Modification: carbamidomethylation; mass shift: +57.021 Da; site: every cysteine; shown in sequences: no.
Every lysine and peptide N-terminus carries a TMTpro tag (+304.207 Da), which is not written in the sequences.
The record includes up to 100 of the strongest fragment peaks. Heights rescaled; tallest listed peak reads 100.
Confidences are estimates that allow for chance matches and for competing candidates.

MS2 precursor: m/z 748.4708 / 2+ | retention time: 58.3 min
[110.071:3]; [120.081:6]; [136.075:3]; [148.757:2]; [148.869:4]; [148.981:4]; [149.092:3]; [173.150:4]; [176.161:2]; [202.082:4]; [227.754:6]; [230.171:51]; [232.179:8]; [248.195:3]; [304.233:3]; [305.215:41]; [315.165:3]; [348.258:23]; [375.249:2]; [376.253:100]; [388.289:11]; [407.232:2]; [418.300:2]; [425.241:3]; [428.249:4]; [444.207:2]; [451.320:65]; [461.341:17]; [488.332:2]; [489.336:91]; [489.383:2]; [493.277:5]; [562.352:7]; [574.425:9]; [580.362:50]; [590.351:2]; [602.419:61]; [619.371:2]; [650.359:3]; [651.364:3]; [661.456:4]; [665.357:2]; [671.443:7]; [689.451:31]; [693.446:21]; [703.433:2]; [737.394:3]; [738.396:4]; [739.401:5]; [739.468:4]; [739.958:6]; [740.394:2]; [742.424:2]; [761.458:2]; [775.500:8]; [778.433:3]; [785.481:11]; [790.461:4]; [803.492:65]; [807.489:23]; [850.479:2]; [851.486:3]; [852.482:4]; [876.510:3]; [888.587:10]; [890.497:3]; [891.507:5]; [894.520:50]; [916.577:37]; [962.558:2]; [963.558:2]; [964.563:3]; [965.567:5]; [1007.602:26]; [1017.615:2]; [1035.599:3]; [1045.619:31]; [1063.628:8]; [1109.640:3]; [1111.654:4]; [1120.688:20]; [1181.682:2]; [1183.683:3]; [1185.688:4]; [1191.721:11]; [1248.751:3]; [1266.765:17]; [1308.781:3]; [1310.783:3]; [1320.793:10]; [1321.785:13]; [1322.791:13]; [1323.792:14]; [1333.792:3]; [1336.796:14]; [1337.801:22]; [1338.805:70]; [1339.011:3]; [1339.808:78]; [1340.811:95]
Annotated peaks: y1 +K (451.320) | y2 +E (580.362) | y3 +I (693.446) | y4 +N (807.489) | y5 +S (894.520) | y6 +L (1007.602) | y7 +L (1120.688) | b1 +A (376.253) | b2 +L (489.336) | b3 +L (602.419) | b4 +S (689.451) | b5 +N (803.492) | b6 +I (916.577) | b7 +E (1045.619) | y2-H2O (562.352) | y4-NH3 (790.461) | y5-H2O (876.510) | b4-H2O (671.443) | b5-H2O (785.481) | a1 (348.258) | a2 (461.341) | a3 (574.425) | a4 (661.456) | a5 (775.500) | a6 (888.587) | p-H2O^2 (739.468) | p-NH3^2 (739.958) | internal SN (202.082) | internal LSN (315.165) | internal LLSN (428.249) | internal SNIE (444.207) | cleaved tag (305.215)
Candidate peptides:
  ALLSNIEK (confidence 0.99)
Intensity explained: 58%
Source protein: Phosphoribosyltransferase domain-containing protein 1 (PRTFDC1, Q9NRG1)
Residues: 152-159
Neutral mass: 1494.927 Da

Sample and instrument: Organism: Homo sapiens. Conditions of this sample: material: cells. Proteolytic enzyme: trypsin. Dissociation method: HCD.